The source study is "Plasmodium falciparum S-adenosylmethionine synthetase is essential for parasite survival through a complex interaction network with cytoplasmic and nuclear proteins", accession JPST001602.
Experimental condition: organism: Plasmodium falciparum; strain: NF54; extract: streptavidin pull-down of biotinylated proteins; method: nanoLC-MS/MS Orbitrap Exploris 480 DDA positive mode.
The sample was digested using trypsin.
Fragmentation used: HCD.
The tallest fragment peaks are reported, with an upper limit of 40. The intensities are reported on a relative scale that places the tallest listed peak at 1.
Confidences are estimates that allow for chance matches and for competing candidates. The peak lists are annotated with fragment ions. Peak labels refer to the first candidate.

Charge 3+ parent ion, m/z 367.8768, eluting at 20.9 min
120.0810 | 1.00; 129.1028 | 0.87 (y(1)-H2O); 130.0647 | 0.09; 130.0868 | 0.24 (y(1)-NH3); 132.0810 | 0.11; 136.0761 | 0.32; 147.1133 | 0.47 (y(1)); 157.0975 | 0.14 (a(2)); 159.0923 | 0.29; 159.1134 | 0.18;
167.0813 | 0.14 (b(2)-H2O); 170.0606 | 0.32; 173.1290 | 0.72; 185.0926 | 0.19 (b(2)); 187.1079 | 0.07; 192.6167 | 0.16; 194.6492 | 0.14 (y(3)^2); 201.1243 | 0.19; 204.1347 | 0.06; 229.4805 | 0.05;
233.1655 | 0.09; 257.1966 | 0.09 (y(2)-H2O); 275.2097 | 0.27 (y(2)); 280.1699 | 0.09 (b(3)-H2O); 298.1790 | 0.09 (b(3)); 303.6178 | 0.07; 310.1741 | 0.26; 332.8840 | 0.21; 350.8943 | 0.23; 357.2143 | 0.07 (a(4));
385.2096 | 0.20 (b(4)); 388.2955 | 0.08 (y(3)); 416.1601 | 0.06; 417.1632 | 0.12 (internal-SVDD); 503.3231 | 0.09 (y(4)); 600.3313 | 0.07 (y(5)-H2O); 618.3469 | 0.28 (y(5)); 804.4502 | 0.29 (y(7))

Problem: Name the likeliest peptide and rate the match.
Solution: PSLSVDDIKK (confidence 0.99)